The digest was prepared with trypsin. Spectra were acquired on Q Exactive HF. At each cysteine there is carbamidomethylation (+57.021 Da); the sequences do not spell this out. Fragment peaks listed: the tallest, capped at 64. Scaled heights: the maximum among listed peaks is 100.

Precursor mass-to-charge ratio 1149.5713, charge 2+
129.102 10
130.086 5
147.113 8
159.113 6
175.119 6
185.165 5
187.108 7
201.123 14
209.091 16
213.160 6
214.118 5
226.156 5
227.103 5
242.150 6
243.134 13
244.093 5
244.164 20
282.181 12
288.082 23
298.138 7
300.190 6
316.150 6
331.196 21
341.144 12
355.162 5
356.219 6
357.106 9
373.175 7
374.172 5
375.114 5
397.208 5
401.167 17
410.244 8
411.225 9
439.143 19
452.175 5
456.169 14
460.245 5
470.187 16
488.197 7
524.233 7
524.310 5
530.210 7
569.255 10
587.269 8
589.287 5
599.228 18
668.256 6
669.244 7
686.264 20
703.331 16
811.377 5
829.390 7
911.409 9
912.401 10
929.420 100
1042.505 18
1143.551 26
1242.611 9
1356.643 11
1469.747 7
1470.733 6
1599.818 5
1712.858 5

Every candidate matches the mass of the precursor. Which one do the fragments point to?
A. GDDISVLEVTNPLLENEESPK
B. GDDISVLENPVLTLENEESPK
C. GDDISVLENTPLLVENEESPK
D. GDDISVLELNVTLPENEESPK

Candidate D, GDDISVLELNVTLPENEESPK. Series b and y, matched ions: 13 for A, 12 for B, 12 for C and 17 for D.

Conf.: very high
Peak identities: y1 at 147.113 | y2 at 244.164 | y3 at 331.196 | y4 at 460.245 | y5 at 589.287 | y6 at 703.331 | y8 at 929.420 | y9 at 1042.505 | y10 at 1143.551 | y11 at 1242.611 | y12 at 1356.643 | y13 at 1469.747 | b3 at 288.082 | b4 at 401.167 | b5 at 488.197 | b6 at 587.269 | b8 at 829.390 | y1-18 at 129.102 | y1-17 at 130.086 | y2-18 at 226.156 | y8-18 at 911.409 | y8-17 at 912.401 | b5-18 at 470.187 | b6-18 at 569.255 | b8-18 at 811.377 | int SV-28 at 159.113 | int VL-28 at 185.165 | int SV at 187.108 | int IS at 201.123 | int PE-18 at 209.091 | int VL at 213.160 | int NV at 214.118 | int PE at 227.103 | int LE at 243.134 | int EN at 244.093 | int ISV-18 at 282.181 | int DIS-18 at 298.138 | int ISV at 300.190 | int DIS at 316.150 | int PEN at 341.144 | int LEL at 356.219 | int PENEE at 599.228 | int PENEES at 686.264